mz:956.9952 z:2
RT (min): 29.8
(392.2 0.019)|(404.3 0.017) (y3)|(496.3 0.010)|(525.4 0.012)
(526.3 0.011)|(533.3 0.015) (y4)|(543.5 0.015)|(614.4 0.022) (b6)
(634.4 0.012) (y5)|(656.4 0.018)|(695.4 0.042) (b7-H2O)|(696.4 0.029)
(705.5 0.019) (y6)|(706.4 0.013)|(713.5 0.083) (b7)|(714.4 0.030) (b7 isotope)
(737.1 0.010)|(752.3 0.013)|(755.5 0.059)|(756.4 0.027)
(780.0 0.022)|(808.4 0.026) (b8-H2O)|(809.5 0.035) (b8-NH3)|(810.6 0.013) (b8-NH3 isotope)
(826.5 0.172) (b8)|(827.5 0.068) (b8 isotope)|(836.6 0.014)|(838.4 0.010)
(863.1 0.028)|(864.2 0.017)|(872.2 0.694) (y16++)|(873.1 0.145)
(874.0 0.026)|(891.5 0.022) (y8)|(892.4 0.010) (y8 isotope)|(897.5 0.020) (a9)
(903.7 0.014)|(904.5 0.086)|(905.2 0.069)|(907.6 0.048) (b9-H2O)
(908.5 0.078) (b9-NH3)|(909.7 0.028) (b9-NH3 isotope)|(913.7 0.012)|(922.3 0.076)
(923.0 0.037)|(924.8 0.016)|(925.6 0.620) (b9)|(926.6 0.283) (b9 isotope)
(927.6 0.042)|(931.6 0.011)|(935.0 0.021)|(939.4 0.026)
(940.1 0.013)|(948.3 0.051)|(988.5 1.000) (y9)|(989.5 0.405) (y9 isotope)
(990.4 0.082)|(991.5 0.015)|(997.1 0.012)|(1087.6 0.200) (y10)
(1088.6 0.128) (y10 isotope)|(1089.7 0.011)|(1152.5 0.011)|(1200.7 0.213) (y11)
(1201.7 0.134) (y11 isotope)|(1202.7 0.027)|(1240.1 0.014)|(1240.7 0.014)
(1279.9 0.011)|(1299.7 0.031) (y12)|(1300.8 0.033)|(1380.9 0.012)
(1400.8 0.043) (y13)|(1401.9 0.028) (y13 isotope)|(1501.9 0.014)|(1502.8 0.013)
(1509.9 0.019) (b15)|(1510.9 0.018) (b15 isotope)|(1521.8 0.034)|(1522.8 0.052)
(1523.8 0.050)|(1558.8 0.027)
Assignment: AVPNMTVLVPADATETQR
Match probability: 99%
Next best: n/a
Error: +1.8 ppm
Order not fixed by the main ion series: A1-V2, P3-M5, A11-D12, T16-R18

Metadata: organism=Eubacterium limosum. Sample details: strain: ATCC 8486; material: cells; medium: defined medium with 50 mM proline betaine; treatment: growth substrate proline betaine. Proteins were cut into peptides with trypsin. Measurements were performed with Orbitrap Fusion as the instrument. The fragment scans are low resolution (about ±0.5 m/z).